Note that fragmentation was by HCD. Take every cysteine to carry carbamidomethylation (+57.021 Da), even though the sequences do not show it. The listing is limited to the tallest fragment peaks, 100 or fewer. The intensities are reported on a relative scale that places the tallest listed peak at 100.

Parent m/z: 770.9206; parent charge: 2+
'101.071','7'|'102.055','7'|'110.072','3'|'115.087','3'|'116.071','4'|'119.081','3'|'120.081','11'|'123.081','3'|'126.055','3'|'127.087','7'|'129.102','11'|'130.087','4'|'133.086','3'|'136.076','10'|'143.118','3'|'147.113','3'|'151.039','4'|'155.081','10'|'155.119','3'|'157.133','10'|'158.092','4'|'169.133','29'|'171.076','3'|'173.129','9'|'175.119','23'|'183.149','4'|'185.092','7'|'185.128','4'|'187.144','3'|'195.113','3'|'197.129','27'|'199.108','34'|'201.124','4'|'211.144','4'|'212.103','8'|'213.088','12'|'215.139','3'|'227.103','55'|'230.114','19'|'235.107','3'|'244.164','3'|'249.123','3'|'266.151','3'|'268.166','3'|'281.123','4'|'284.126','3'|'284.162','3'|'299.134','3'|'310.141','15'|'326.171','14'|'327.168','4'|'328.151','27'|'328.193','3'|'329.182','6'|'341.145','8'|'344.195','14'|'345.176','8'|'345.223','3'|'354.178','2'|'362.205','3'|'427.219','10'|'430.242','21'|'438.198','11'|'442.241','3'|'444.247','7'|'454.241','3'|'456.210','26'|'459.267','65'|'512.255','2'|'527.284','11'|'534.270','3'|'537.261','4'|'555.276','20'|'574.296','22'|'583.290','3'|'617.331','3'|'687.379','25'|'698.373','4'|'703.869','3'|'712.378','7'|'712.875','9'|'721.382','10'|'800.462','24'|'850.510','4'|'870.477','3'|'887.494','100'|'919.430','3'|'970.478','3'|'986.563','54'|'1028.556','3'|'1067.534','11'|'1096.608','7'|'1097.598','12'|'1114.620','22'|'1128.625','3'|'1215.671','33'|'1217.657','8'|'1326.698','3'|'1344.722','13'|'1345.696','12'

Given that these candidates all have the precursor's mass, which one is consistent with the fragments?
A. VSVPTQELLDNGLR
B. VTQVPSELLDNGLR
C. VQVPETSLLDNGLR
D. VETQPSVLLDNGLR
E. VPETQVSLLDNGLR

VPETQVSLLDNGLR, choice E.

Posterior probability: 0.99
Ion assignments: 175.119 is y1 +R | 345.223 is y3 +GL | 459.267 is y4 +N | 574.296 is y5 +D | 687.379 is y6 +L | 800.462 is y7 +L | 887.494 is y8 +S | 444.247 is y8++ | 986.563 is y9 +V | 1114.620 is y10 +Q | 1215.671 is y11 +T | 1344.722 is y12 +E | 721.382 is y13++ +P | 197.129 is b2 +VP | 326.171 is b3 +E | 427.219 is b4 +T | 555.276 is b5 +Q | 158.092 is y1-NH3 | 442.241 is y4-NH3 | 1096.608 is y10-H2O | 1097.598 is y10-NH3 | 1326.698 is y12-H2O | 712.378 is y13-H2O++ | 712.875 is y13-NH3++ | 169.133 is a2 | 527.284 is a5 | 173.129 is internal SL-CO | 199.108 is internal PE-CO | 201.124 is internal SL | 212.103 is internal TQ-H2O | 227.103 is internal PE | 230.114 is internal TQ | 310.141 is internal PET-H2O | 328.151 is internal PET | 329.182 is internal TQV | 456.210 is internal PETQ | 101.071 is imm. Q | 102.055 is imm. E